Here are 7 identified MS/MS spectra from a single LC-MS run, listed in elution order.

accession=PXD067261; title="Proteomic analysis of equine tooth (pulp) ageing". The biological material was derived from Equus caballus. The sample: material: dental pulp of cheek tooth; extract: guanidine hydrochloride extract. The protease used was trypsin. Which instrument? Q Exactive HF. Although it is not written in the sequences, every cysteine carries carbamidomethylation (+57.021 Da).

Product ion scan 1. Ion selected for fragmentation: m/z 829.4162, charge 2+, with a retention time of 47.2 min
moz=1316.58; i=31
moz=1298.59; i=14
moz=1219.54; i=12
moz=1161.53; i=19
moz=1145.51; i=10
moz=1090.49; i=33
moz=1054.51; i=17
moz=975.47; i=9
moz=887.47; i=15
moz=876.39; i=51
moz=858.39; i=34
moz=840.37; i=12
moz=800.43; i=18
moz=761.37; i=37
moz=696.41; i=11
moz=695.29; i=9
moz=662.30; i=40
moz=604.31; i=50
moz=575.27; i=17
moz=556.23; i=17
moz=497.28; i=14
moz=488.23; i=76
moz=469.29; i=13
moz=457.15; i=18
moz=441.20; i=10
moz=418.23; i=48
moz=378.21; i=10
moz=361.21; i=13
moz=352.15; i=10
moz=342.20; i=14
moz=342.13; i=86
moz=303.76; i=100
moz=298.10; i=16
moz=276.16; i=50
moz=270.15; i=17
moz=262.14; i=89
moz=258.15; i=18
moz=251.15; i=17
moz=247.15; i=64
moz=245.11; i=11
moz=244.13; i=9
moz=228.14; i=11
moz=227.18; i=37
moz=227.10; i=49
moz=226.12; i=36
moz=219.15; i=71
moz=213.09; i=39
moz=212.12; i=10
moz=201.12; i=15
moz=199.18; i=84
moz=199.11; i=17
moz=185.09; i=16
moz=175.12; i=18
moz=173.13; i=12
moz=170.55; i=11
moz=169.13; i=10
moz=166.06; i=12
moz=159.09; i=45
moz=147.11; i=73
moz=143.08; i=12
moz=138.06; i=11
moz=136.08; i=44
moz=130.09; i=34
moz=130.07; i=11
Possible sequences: {"FVIHCNSPVWGVDK": "secure, 99%"}
Molecular formula: C76H112N20O20S; Monoisotopic mass: 1656.8082 Da; Share of listed intensity explained: 36%
What each peak is:
moz=1316.58; i=31; label=unknown
moz=1298.59; i=14; label=y11+
moz=1219.54; i=12; label=unknown
moz=1161.53; i=19; label=y10+
moz=1145.51; i=10; label=unknown
moz=1090.49; i=33; label=unknown
moz=1054.51; i=17; label=b9+
moz=975.47; i=9; label=unknown
moz=887.47; i=15; label=y8+
moz=876.39; i=51; label=unknown
moz=858.39; i=34; label=b7+
moz=840.37; i=12; label=b7-H2O+
moz=800.43; i=18; label=y7+
moz=761.37; i=37; label=unknown
moz=696.41; i=11; label=unknown
moz=695.29; i=9; label=unknown
moz=662.30; i=40; label=unknown
moz=604.31; i=50; label=y5+
moz=575.27; i=17; label=unknown
moz=556.23; i=17; label=unknown
moz=497.28; i=14; label=b4+
moz=488.23; i=76; label=unknown
moz=469.29; i=13; label=a4+
moz=457.15; i=18; label=unknown
moz=441.20; i=10; label=unknown
moz=418.23; i=48; label=y4+
moz=378.21; i=10; label=unknown
moz=361.21; i=13; label=y3+
moz=352.15; i=10; label=unknown
moz=342.20; i=14; label=unknown
moz=342.13; i=86; label=unknown
moz=303.76; i=100; label=unknown
moz=298.10; i=16; label=unknown
moz=276.16; i=50; label=unknown
moz=270.15; i=17; label=unknown
moz=262.14; i=89; label=y2+
moz=258.15; i=18; label=unknown
moz=251.15; i=17; label=unknown
moz=247.15; i=64; label=b2+
moz=245.11; i=11; label=y2-NH3+
moz=244.13; i=9; label=y2-H2O+
moz=228.14; i=11; label=unknown
moz=227.18; i=37; label=unknown
moz=227.10; i=49; label=unknown
moz=226.12; i=36; label=unknown
moz=219.15; i=71; label=a2+
moz=213.09; i=39; label=unknown
moz=212.12; i=10; label=unknown
moz=201.12; i=15; label=unknown
moz=199.18; i=84; label=unknown
moz=199.11; i=17; label=unknown
moz=185.09; i=16; label=unknown
moz=175.12; i=18; label=unknown
moz=173.13; i=12; label=unknown
moz=170.55; i=11; label=unknown
moz=169.13; i=10; label=unknown
moz=166.06; i=12; label=unknown
moz=159.09; i=45; label=immonium W
moz=147.11; i=73; label=y1+
moz=143.08; i=12; label=unknown
moz=138.06; i=11; label=unknown
moz=136.08; i=44; label=unknown
moz=130.09; i=34; label=y1-NH3+
moz=130.07; i=11; label=unknown

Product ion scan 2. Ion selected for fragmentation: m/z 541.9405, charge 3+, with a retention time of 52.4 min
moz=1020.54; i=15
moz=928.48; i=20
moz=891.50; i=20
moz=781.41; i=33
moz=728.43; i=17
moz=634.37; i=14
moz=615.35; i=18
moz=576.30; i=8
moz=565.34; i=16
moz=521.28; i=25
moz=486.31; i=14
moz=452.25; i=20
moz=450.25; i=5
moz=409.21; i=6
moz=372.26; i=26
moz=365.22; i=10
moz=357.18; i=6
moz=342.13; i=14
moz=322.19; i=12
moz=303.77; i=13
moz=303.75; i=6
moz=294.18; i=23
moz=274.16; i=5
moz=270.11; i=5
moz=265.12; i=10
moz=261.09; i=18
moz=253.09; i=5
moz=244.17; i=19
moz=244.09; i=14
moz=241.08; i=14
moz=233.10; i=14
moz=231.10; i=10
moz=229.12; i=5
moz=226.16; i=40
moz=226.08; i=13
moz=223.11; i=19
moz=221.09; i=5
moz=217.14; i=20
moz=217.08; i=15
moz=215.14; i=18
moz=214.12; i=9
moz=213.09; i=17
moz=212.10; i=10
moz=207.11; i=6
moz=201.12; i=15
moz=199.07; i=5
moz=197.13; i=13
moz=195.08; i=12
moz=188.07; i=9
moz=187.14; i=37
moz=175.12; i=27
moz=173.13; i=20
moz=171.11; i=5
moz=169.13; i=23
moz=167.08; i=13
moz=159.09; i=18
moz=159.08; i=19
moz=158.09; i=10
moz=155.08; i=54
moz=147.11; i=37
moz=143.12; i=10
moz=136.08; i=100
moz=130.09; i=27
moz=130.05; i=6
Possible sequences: {"EETLMEYLENPKK": "secure, 98%"}
Molecular formula: C71H114N16O25S; Monoisotopic mass: 1622.7862 Da; Share of listed intensity explained: 30%
What each peak is:
moz=1020.54; i=15; label=y8+
moz=928.48; i=20; label=unknown
moz=891.50; i=20; label=y7+
moz=781.41; i=33; label=unknown
moz=728.43; i=17; label=y6+
moz=634.37; i=14; label=unknown
moz=615.35; i=18; label=y5+
moz=576.30; i=8; label=y9++
moz=565.34; i=16; label=unknown
moz=521.28; i=25; label=unknown
moz=486.31; i=14; label=y4+
moz=452.25; i=20; label=unknown
moz=450.25; i=5; label=unknown
moz=409.21; i=6; label=unknown
moz=372.26; i=26; label=y3+
moz=365.22; i=10; label=unknown
moz=357.18; i=6; label=int LEN
moz=342.13; i=14; label=b3-H2O+
moz=322.19; i=12; label=unknown
moz=303.77; i=13; label=unknown
moz=303.75; i=6; label=unknown
moz=294.18; i=23; label=unknown
moz=274.16; i=5; label=unknown
moz=270.11; i=5; label=unknown
moz=265.12; i=10; label=unknown
moz=261.09; i=18; label=unknown
moz=253.09; i=5; label=unknown
moz=244.17; i=19; label=unknown
moz=244.09; i=14; label=unknown
moz=241.08; i=14; label=b2-H2O+
moz=233.10; i=14; label=unknown
moz=231.10; i=10; label=a2+
moz=229.12; i=5; label=unknown
moz=226.16; i=40; label=unknown
moz=226.08; i=13; label=unknown
moz=223.11; i=19; label=unknown
moz=221.09; i=5; label=unknown
moz=217.14; i=20; label=unknown
moz=217.08; i=15; label=unknown
moz=215.14; i=18; label=unknown
moz=214.12; i=9; label=unknown
moz=213.09; i=17; label=unknown
moz=212.10; i=10; label=unknown
moz=207.11; i=6; label=unknown
moz=201.12; i=15; label=unknown
moz=199.07; i=5; label=unknown
moz=197.13; i=13; label=unknown
moz=195.08; i=12; label=unknown
moz=188.07; i=9; label=unknown
moz=187.14; i=37; label=unknown
moz=175.12; i=27; label=unknown
moz=173.13; i=20; label=unknown
moz=171.11; i=5; label=unknown
moz=169.13; i=23; label=unknown
moz=167.08; i=13; label=unknown
moz=159.09; i=18; label=unknown
moz=159.08; i=19; label=unknown
moz=158.09; i=10; label=unknown
moz=155.08; i=54; label=unknown
moz=147.11; i=37; label=y1+
moz=143.12; i=10; label=unknown
moz=136.08; i=100; label=immonium Y
moz=130.09; i=27; label=y1-NH3+
moz=130.05; i=6; label=unknown
Apparently also in the isolation window: GPFSEISAFK, charge 2, m/z 541.78; its peaks: b2+ = 155.08 | y2+ = 294.18 | y3+ = 365.22 | y4+ = 452.25 | y5+ = 565.34 | y7+ = 781.41 | y8+ = 928.48

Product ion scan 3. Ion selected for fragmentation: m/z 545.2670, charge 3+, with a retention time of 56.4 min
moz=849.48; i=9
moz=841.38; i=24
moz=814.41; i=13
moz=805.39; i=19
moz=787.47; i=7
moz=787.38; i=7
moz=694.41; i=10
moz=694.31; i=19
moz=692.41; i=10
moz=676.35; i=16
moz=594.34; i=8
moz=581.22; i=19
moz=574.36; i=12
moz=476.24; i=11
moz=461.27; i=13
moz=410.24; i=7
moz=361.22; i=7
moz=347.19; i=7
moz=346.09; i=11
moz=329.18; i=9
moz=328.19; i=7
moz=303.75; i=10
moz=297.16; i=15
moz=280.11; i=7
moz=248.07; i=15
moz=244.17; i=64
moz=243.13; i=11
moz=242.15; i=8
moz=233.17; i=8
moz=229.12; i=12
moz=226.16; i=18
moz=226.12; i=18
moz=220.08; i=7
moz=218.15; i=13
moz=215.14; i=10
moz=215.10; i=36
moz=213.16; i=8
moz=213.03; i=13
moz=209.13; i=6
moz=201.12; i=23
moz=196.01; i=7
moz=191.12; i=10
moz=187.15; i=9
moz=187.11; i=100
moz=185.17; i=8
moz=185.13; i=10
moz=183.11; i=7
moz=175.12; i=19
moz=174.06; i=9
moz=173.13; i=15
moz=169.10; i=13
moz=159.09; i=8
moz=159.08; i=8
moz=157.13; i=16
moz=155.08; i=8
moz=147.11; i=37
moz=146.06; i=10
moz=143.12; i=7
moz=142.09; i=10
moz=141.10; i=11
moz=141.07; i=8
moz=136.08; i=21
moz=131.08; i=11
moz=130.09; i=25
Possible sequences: {"VDDDLGTIESLEEAK": "secure, 99%"}
Molecular formula: C68H112N16O30; Monoisotopic mass: 1632.7730 Da; Share of listed intensity explained: 34%; Protein's organism: Equus caballus
What each peak is:
moz=849.48; i=9; label=unknown
moz=841.38; i=24; label=unknown
moz=814.41; i=13; label=unknown
moz=805.39; i=19; label=y7+
moz=787.47; i=7; label=unknown
moz=787.38; i=7; label=y7-H2O+
moz=694.41; i=10; label=unknown
moz=694.31; i=19; label=unknown
moz=692.41; i=10; label=unknown
moz=676.35; i=16; label=y6+
moz=594.34; i=8; label=unknown
moz=581.22; i=19; label=unknown
moz=574.36; i=12; label=unknown
moz=476.24; i=11; label=y4+
moz=461.27; i=13; label=unknown
moz=410.24; i=7; label=unknown
moz=361.22; i=7; label=unknown
moz=347.19; i=7; label=y3+
moz=346.09; i=11; label=int DDD
moz=329.18; i=9; label=y3-H2O+
moz=328.19; i=7; label=unknown
moz=303.75; i=10; label=unknown
moz=297.16; i=15; label=unknown
moz=280.11; i=7; label=unknown
moz=248.07; i=15; label=unknown
moz=244.17; i=64; label=unknown
moz=243.13; i=11; label=unknown
moz=242.15; i=8; label=unknown
moz=233.17; i=8; label=unknown
moz=229.12; i=12; label=unknown
moz=226.16; i=18; label=unknown
moz=226.12; i=18; label=unknown
moz=220.08; i=7; label=unknown
moz=218.15; i=13; label=y2+
moz=215.14; i=10; label=unknown
moz=215.10; i=36; label=b2+
moz=213.16; i=8; label=unknown
moz=213.03; i=13; label=unknown
moz=209.13; i=6; label=unknown
moz=201.12; i=23; label=y2-NH3+
moz=196.01; i=7; label=unknown
moz=191.12; i=10; label=unknown
moz=187.15; i=9; label=unknown
moz=187.11; i=100; label=a2+
moz=185.17; i=8; label=unknown
moz=185.13; i=10; label=unknown
moz=183.11; i=7; label=unknown
moz=175.12; i=19; label=unknown
moz=174.06; i=9; label=unknown
moz=173.13; i=15; label=unknown
moz=169.10; i=13; label=unknown
moz=159.09; i=8; label=unknown
moz=159.08; i=8; label=unknown
moz=157.13; i=16; label=unknown
moz=155.08; i=8; label=unknown
moz=147.11; i=37; label=y1+
moz=146.06; i=10; label=unknown
moz=143.12; i=7; label=unknown
moz=142.09; i=10; label=unknown
moz=141.10; i=11; label=unknown
moz=141.07; i=8; label=unknown
moz=136.08; i=21; label=unknown
moz=131.08; i=11; label=unknown
moz=130.09; i=25; label=y1-NH3+

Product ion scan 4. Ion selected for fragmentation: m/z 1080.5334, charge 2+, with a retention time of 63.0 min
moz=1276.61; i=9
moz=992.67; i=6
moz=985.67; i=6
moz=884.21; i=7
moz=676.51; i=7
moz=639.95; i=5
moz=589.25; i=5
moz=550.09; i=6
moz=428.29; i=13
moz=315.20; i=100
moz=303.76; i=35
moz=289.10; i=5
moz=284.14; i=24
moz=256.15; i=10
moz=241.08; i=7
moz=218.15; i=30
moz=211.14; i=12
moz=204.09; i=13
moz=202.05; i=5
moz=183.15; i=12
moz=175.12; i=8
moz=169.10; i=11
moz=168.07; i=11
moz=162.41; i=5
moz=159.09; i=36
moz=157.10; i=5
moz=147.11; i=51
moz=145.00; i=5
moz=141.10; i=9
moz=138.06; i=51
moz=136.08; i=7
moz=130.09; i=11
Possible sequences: {"LPWSTTCQQQMEELLPAK": "probable, 90%"}
Molecular formula: C94H150N24O30S2; Monoisotopic mass: 2159.0391 Da; Share of listed intensity explained: 62%
What each peak is:
moz=1276.61; i=9; label=unknown
moz=992.67; i=6; label=unknown
moz=985.67; i=6; label=unknown
moz=884.21; i=7; label=unknown
moz=676.51; i=7; label=unknown
moz=639.95; i=5; label=unknown
moz=589.25; i=5; label=unknown
moz=550.09; i=6; label=unknown
moz=428.29; i=13; label=y4+
moz=315.20; i=100; label=y3+
moz=303.76; i=35; label=unknown
moz=289.10; i=5; label=int CQ
moz=284.14; i=24; label=int PW
moz=256.15; i=10; label=int PW-CO
moz=241.08; i=7; label=unknown
moz=218.15; i=30; label=y2+
moz=211.14; i=12; label=b2+
moz=204.09; i=13; label=unknown
moz=202.05; i=5; label=unknown
moz=183.15; i=12; label=a2+
moz=175.12; i=8; label=unknown
moz=169.10; i=11; label=int PA
moz=168.07; i=11; label=unknown
moz=162.41; i=5; label=unknown
moz=159.09; i=36; label=immonium W
moz=157.10; i=5; label=unknown
moz=147.11; i=51; label=y1+
moz=145.00; i=5; label=unknown
moz=141.10; i=9; label=int PA-CO
moz=138.06; i=51; label=unknown
moz=136.08; i=7; label=unknown
moz=130.09; i=11; label=y1-NH3+

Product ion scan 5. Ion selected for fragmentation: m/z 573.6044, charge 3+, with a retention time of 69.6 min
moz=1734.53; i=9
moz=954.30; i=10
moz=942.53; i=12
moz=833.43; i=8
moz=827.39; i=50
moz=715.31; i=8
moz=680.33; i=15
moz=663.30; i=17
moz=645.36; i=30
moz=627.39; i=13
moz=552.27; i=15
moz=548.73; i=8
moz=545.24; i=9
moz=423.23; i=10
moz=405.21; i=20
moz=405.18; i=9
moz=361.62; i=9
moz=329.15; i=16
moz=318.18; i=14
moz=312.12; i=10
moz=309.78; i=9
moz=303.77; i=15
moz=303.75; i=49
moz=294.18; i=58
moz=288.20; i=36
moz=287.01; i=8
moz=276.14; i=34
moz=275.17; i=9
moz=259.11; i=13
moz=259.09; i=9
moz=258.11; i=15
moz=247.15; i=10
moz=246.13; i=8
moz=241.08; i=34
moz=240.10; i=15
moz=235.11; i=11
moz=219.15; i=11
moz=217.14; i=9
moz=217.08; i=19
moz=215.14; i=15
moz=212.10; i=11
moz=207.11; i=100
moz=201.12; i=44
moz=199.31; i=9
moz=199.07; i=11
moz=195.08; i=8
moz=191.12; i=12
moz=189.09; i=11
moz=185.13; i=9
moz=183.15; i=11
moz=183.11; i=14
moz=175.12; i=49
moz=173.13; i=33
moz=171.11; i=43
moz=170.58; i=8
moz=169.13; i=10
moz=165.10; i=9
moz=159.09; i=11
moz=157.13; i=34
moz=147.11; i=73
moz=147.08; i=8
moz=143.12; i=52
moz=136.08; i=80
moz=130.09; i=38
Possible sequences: {"SFQEALSEFQEEFK": "secure, 99%"}
Molecular formula: C78H111N17O27; Monoisotopic mass: 1717.7835 Da; Share of listed intensity explained: 32%; Protein's organism: Equus caballus
What each peak is:
moz=1734.53; i=9; label=unknown
moz=954.30; i=10; label=unknown
moz=942.53; i=12; label=unknown
moz=833.43; i=8; label=unknown
moz=827.39; i=50; label=y6+
moz=715.31; i=8; label=unknown
moz=680.33; i=15; label=y5+
moz=663.30; i=17; label=y5-NH3+
moz=645.36; i=30; label=unknown
moz=627.39; i=13; label=unknown
moz=552.27; i=15; label=y4+
moz=548.73; i=8; label=unknown
moz=545.24; i=9; label=b5-H2O+
moz=423.23; i=10; label=y3+
moz=405.21; i=20; label=y3-H2O+
moz=405.18; i=9; label=int FQE
moz=361.62; i=9; label=unknown
moz=329.15; i=16; label=int QEA
moz=318.18; i=14; label=unknown
moz=312.12; i=10; label=unknown
moz=309.78; i=9; label=unknown
moz=303.77; i=15; label=unknown
moz=303.75; i=49; label=unknown
moz=294.18; i=58; label=y2+
moz=288.20; i=36; label=unknown
moz=287.01; i=8; label=unknown
moz=276.14; i=34; label=unknown
moz=275.17; i=9; label=unknown
moz=259.11; i=13; label=unknown
moz=259.09; i=9; label=unknown
moz=258.11; i=15; label=unknown
moz=247.15; i=10; label=unknown
moz=246.13; i=8; label=unknown
moz=241.08; i=34; label=unknown
moz=240.10; i=15; label=unknown
moz=235.11; i=11; label=b2+
moz=219.15; i=11; label=unknown
moz=217.14; i=9; label=unknown
moz=217.08; i=19; label=unknown
moz=215.14; i=15; label=unknown
moz=212.10; i=11; label=unknown
moz=207.11; i=100; label=a2+
moz=201.12; i=44; label=unknown
moz=199.31; i=9; label=unknown
moz=199.07; i=11; label=unknown
moz=195.08; i=8; label=unknown
moz=191.12; i=12; label=unknown
moz=189.09; i=11; label=unknown
moz=185.13; i=9; label=unknown
moz=183.15; i=11; label=unknown
moz=183.11; i=14; label=unknown
moz=175.12; i=49; label=unknown
moz=173.13; i=33; label=unknown
moz=171.11; i=43; label=unknown
moz=170.58; i=8; label=unknown
moz=169.13; i=10; label=unknown
moz=165.10; i=9; label=unknown
moz=159.09; i=11; label=unknown
moz=157.13; i=34; label=unknown
moz=147.11; i=73; label=y1+
moz=147.08; i=8; label=unknown
moz=143.12; i=52; label=unknown
moz=136.08; i=80; label=unknown
moz=130.09; i=38; label=y1-NH3+

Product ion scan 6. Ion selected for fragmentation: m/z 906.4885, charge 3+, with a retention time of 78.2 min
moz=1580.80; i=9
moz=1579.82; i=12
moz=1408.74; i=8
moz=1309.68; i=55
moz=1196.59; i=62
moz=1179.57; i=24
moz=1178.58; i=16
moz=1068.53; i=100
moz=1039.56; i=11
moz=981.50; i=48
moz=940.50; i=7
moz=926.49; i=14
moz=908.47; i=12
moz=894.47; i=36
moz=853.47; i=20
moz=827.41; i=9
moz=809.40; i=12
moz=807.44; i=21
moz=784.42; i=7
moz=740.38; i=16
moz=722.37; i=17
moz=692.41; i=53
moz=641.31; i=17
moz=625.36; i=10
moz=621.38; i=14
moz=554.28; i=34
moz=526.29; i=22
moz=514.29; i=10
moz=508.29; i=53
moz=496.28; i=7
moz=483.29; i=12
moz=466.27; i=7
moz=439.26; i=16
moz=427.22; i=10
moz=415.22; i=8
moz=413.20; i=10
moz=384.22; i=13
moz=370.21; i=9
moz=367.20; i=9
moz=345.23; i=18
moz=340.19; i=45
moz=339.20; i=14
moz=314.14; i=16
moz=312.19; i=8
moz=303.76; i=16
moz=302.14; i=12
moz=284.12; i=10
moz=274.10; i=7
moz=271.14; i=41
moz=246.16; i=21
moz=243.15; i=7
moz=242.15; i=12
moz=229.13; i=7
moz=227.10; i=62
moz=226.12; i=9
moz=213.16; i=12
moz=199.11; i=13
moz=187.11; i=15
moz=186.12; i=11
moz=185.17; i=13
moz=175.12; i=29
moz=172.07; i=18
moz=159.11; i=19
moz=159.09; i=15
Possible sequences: {"VSPEIVDSVIVGNVLQSSSDAIYVAR": "secure, 99%"}
Molecular formula: C119H197N31O41; Monoisotopic mass: 2716.4283 Da; Share of listed intensity explained: 82%; Protein's organism: Equus caballus
What each peak is:
moz=1580.80; i=9; label=unknown
moz=1579.82; i=12; label=y15+
moz=1408.74; i=8; label=unknown
moz=1309.68; i=55; label=unknown
moz=1196.59; i=62; label=y11+
moz=1179.57; i=24; label=y11-NH3+
moz=1178.58; i=16; label=y11-H2O+
moz=1068.53; i=100; label=y10+
moz=1039.56; i=11; label=b10+
moz=981.50; i=48; label=y9+
moz=940.50; i=7; label=unknown
moz=926.49; i=14; label=b9+
moz=908.47; i=12; label=b9-H2O+
moz=894.47; i=36; label=y8+
moz=853.47; i=20; label=unknown
moz=827.41; i=9; label=b8+
moz=809.40; i=12; label=b8-H2O+
moz=807.44; i=21; label=y7+
moz=784.42; i=7; label=unknown
moz=740.38; i=16; label=b7+
moz=722.37; i=17; label=b7-H2O+
moz=692.41; i=53; label=y6+
moz=641.31; i=17; label=int PEIVDS
moz=625.36; i=10; label=b6+
moz=621.38; i=14; label=y5+
moz=554.28; i=34; label=int PEIVD
moz=526.29; i=22; label=b5+
moz=514.29; i=10; label=unknown
moz=508.29; i=53; label=y4+
moz=496.28; i=7; label=unknown
moz=483.29; i=12; label=unknown
moz=466.27; i=7; label=unknown
moz=439.26; i=16; label=int PEIV
moz=427.22; i=10; label=int SPEI
moz=415.22; i=8; label=int IVDS
moz=413.20; i=10; label=b4+
moz=384.22; i=13; label=int IVGN
moz=370.21; i=9; label=int VGNV
moz=367.20; i=9; label=unknown
moz=345.23; i=18; label=y3+
moz=340.19; i=45; label=int PEI
moz=339.20; i=14; label=unknown
moz=314.14; i=16; label=int SPE
moz=312.19; i=8; label=unknown
moz=303.76; i=16; label=unknown
moz=302.14; i=12; label=int VDS
moz=284.12; i=10; label=int VDS-H2O
moz=274.10; i=7; label=int SDA
moz=271.14; i=41; label=int VGN
moz=246.16; i=21; label=y2+
moz=243.15; i=7; label=unknown
moz=242.15; i=12; label=int LQ
moz=229.13; i=7; label=y2-NH3+
moz=227.10; i=62; label=int PE
moz=226.12; i=9; label=unknown
moz=213.16; i=12; label=int IV
moz=199.11; i=13; label=int PE-CO
moz=187.11; i=15; label=b2+
moz=186.12; i=11; label=unknown
moz=185.17; i=13; label=int IV-CO
moz=175.12; i=29; label=y1+
moz=172.07; i=18; label=int GN
moz=159.11; i=19; label=a2+
moz=159.09; i=15; label=unknown

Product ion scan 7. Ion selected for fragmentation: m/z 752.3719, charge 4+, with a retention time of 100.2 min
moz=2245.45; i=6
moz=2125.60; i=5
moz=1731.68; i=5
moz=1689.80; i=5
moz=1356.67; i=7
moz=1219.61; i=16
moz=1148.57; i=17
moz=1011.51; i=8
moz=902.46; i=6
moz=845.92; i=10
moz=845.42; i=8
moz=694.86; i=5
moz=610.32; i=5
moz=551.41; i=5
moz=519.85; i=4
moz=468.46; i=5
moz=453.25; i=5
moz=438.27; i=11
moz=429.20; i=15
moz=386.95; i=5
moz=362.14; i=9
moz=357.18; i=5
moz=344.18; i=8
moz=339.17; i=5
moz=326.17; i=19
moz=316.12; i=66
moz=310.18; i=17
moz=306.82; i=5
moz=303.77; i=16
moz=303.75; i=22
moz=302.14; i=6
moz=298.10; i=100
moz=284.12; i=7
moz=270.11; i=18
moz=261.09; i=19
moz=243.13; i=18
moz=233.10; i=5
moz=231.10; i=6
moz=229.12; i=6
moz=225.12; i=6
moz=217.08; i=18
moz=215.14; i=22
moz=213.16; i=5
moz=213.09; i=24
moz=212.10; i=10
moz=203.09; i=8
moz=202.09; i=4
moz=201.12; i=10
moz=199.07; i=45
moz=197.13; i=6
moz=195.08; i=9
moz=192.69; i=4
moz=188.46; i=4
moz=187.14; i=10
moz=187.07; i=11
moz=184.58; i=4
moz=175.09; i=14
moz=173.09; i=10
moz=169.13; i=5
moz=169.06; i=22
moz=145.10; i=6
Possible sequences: {"(+42.01)-GSELETAMETLISVFHAHSGKEGDKYK": "probable, 90%"}
Molecular formula: C131H204N34O45S; Monoisotopic mass: 3005.4441 Da; Share of listed intensity explained: 47%; Protein's organism: Equus caballus
What each peak is:
moz=2245.45; i=6; label=unknown
moz=2125.60; i=5; label=unknown
moz=1731.68; i=5; label=unknown
moz=1689.80; i=5; label=unknown
moz=1356.67; i=7; label=y12+
moz=1219.61; i=16; label=y11+
moz=1148.57; i=17; label=y10+
moz=1011.51; i=8; label=y9+
moz=902.46; i=6; label=unknown
moz=845.92; i=10; label=y15++ isotope
moz=845.42; i=8; label=y15++
moz=694.86; i=5; label=unknown
moz=610.32; i=5; label=y5+
moz=551.41; i=5; label=unknown
moz=519.85; i=4; label=unknown
moz=468.46; i=5; label=unknown
moz=453.25; i=5; label=unknown
moz=438.27; i=11; label=y3+
moz=429.20; i=15; label=b4+
moz=386.95; i=5; label=unknown
moz=362.14; i=9; label=int MET
moz=357.18; i=5; label=unknown
moz=344.18; i=8; label=int LET
moz=339.17; i=5; label=unknown
moz=326.17; i=19; label=int LET-H2O
moz=316.12; i=66; label=b3+
moz=310.18; i=17; label=y2+
moz=306.82; i=5; label=unknown
moz=303.77; i=16; label=unknown
moz=303.75; i=22; label=unknown
moz=302.14; i=6; label=int ETA
moz=298.10; i=100; label=b3-H2O+
moz=284.12; i=7; label=int ETA-H2O
moz=270.11; i=18; label=unknown
moz=261.09; i=19; label=unknown
moz=243.13; i=18; label=unknown
moz=233.10; i=5; label=unknown
moz=231.10; i=6; label=unknown
moz=229.12; i=6; label=unknown
moz=225.12; i=6; label=unknown
moz=217.08; i=18; label=unknown
moz=215.14; i=22; label=unknown
moz=213.16; i=5; label=unknown
moz=213.09; i=24; label=unknown
moz=212.10; i=10; label=unknown
moz=203.09; i=8; label=unknown
moz=202.09; i=4; label=unknown
moz=201.12; i=10; label=unknown
moz=199.07; i=45; label=unknown
moz=197.13; i=6; label=unknown
moz=195.08; i=9; label=unknown
moz=192.69; i=4; label=unknown
moz=188.46; i=4; label=unknown
moz=187.14; i=10; label=unknown
moz=187.07; i=11; label=b2+
moz=184.58; i=4; label=unknown
moz=175.09; i=14; label=unknown
moz=173.09; i=10; label=unknown
moz=169.13; i=5; label=unknown
moz=169.06; i=22; label=b2-H2O+
moz=145.10; i=6; label=unknown